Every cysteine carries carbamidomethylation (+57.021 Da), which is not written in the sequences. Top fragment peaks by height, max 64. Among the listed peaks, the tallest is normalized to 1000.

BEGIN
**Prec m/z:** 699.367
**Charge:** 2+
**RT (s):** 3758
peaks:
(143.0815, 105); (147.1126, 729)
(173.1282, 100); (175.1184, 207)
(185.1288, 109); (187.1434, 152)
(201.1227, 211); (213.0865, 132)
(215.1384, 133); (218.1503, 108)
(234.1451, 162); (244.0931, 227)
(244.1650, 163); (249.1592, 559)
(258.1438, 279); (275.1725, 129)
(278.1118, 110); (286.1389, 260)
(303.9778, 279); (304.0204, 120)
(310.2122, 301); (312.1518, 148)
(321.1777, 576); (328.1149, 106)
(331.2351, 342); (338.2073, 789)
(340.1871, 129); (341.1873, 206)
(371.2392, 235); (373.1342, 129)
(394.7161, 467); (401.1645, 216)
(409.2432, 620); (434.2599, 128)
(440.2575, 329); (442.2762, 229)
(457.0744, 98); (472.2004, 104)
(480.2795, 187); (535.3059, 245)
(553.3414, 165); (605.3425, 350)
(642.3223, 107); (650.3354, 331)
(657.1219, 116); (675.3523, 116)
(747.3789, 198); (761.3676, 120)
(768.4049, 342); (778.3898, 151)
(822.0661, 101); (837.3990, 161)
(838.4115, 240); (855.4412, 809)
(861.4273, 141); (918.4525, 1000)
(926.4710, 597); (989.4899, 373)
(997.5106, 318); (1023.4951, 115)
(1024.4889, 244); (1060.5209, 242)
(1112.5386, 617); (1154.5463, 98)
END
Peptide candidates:
1. (pyro)-QLIAAGNTEELQK (firm, 99%)
PTMs: cyclisation to pyroglutamate on the N-terminus; Backbone bonds with an ion: 7 of 12; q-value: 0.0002
Ion assignments:
| m/z | ion |
|---|---|
| 147.1126 | y1 |
| 258.1438 | y2-NH3 |
| 275.1725 | y2 |
| 310.2122 | a3 |
| 321.1777 | b3-NH3 |
| 338.2073 | b3 |
| 409.2432 | b4 |
| 480.2795 | b5 |
| 747.3789 | y6 |
| 861.4273 | y7 |
| 918.4525 | y8 |
| 989.4899 | y9 |
| 1060.5209 | y10 |

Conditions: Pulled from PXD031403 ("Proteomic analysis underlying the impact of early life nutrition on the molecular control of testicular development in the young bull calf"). The material is from Bos taurus. Sample details: material: testes parenchyma. Proteolysis: trypsin. Instrument: Q Exactive, HCD.